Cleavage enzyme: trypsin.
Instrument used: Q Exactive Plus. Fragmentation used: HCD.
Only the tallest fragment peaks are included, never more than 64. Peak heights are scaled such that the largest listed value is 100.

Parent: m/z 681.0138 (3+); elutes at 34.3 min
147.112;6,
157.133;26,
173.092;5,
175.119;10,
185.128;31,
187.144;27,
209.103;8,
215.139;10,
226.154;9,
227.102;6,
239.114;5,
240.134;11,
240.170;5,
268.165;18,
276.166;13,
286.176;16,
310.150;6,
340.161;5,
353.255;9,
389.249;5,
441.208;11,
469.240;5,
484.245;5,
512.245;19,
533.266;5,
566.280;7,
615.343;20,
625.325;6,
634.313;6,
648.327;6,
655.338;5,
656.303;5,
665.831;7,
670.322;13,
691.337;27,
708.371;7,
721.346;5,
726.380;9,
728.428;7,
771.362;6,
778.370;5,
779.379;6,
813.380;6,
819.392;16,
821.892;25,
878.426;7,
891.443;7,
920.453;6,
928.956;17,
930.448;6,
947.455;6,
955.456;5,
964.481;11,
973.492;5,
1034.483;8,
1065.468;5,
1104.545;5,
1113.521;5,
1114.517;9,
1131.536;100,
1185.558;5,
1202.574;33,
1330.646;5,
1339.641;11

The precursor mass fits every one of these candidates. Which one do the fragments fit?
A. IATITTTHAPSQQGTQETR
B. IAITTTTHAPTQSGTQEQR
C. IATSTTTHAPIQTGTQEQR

Option A.

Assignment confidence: almost certain, 99%
Fragment assignments:
175.119,y1
276.166,y2
533.266,y4
634.313,y5
691.337,y6
819.392,y7
947.455,y8
1034.483,y9
1131.536,y10
566.280,y10^2+
1202.574,y11
1339.641,y12
670.322,y12^2+
771.362,y14^2+
821.892,y15^2+
878.426,y16^2+
928.956,y17^2+
964.481,y18^2+
185.128,b2
286.176,b3
1113.521,y10-18
1114.517,y10-17
1185.558,y11-17
813.380,y15-17^2+
920.453,y17-17^2+
268.165,b3-18
157.133,a2
173.092,int(AT)
187.144,int(TI-28)
209.103,int(HA)
215.139,int(TI)
239.114,int(TH)
310.150,int(THA)
340.161,int(TTH)
441.208,int(TTTH)